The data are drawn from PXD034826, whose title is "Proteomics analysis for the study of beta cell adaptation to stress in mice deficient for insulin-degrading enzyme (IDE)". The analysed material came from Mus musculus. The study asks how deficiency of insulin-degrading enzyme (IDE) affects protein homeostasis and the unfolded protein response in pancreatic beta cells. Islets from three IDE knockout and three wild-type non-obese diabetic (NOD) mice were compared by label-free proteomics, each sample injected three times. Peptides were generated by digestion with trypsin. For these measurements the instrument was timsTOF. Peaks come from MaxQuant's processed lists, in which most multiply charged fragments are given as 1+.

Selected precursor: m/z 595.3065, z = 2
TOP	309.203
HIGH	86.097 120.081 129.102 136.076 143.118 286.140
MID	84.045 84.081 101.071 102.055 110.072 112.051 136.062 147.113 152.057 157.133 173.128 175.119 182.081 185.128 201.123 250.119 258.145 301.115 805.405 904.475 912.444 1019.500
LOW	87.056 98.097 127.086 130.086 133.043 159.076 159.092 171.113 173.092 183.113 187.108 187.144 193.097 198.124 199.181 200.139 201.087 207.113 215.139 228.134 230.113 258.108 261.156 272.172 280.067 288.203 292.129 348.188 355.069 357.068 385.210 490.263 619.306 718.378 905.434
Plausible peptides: {"(+57.02)-IDVSVEAASGGK": "85%"}
Modifications: carbamidomethylation on the N-terminus | Monoisotopic mass: 1188.5986 Da | Matched intensity: 39% | Bond coverage: 9 of 11 | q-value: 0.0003 | From protein: Dihydrolipoyl dehydrogenase, mitochondrial (Dld, O08749) | Neutral mass: 1188.598 Da | Order taken from the database: none
Fragment assignments: 86.097 L/I immonium, 143.118 a1, 129.102 y1-H2O, 286.140 b2, 84.045 E-H2O immonium, 805.405 y9, 84.081 K-NH3 immonium, 1019.500 y11, 258.145 a2, 147.113 y1, 904.475 y10, 102.055 E immonium, 348.188 y4, 130.086 y1-NH3, 619.306 y7, 261.156 y3, 230.113 int AAS, 718.378 y8, 490.263 y6, 171.113 b1, 187.108 y2-NH3, 385.210 b3